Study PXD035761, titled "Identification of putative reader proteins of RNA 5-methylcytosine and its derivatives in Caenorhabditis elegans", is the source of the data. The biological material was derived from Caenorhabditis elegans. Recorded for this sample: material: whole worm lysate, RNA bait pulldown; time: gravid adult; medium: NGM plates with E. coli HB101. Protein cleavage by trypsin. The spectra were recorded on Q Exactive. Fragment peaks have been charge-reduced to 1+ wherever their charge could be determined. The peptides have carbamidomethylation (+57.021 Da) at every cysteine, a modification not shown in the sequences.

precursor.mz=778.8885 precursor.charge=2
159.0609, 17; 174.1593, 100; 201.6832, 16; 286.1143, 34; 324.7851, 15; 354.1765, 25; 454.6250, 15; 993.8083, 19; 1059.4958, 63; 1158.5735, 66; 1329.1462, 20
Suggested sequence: NGGGIVGWEGGPTDLK 0.60
Observed mass: 1555.762 Da
Peak assignments: 1158.5735 y11, 1059.4958 y10, 286.1143 b4